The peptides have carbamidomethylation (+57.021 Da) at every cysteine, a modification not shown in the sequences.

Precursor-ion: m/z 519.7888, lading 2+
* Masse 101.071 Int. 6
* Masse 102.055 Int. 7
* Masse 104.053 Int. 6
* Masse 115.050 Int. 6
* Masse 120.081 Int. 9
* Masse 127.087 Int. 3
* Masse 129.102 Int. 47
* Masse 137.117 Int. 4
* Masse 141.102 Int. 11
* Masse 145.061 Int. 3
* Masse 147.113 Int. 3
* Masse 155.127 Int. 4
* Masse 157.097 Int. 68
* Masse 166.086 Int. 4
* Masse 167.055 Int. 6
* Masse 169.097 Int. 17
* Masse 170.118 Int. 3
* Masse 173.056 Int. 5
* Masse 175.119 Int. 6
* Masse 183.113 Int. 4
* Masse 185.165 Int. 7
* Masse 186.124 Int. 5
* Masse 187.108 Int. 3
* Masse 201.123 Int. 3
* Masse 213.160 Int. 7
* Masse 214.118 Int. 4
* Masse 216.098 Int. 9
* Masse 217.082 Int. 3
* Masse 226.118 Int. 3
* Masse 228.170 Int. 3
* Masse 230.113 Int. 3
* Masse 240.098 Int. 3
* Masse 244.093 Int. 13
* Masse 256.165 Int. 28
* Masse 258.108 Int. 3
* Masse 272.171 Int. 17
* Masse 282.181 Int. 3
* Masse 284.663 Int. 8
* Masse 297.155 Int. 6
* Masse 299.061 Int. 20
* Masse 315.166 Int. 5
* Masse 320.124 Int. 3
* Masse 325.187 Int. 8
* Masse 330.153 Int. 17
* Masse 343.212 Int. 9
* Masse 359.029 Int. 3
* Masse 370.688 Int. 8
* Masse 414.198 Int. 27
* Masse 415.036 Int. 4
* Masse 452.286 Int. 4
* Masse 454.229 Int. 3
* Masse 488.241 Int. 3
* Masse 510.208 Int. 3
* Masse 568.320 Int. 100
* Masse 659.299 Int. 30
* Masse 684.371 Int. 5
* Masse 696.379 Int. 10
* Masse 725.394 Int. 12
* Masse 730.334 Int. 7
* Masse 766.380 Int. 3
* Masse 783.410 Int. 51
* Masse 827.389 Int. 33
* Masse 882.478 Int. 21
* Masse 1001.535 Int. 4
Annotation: 101.071 [Imm-Q]; 129.102 [a1]; 141.102 [internal PA-CO]; 157.097 [b1]; 169.097 [internal PA]; 175.119 [y1]; 187.108 [internal VS]; 216.098 [internal SQ]; 226.118 [internal QP]; 228.170 [a2]; 256.165 [b2]; 284.663 [y5^2]; 297.155 [internal QPA]; 315.166 [internal VSQ]; 325.187 [b3-H2O]; 343.212 [y3]; 454.229 [b4-NH3]; 766.380 [y7-NH3]; 783.410 [y7]; 882.478 [y8]
Possible peptides:
* (carb)-IVSQPQPAR: confident
Mods: carbamylation on the N-terminus
Molecular formula: C44H75N15O14
Theoretical neutral mass: 1037.5618 Da
Precursor error: +1.2 ppm
Intensity explained: 43%
From protein: Cell division cycle and apoptosis regulator protein 1 (CCAR1, Q8IX12)
Location: 285-293
Organism: Homo sapiens
Observed mass: 1037.563 Da
Order not shown by the fragments: S3-Q4, P5-Q6, P7-A8

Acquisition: The material is from Homo sapiens. Conditions of this sample: material: cells; strain: 143B.TK- and its rho0 derivative (mixed); method: SILAC labelling, Q Exactive; silac mix: rho0 cells versus parental 143B.TK- cells. Protease for the digest: trypsin. Fragmentation type: HCD.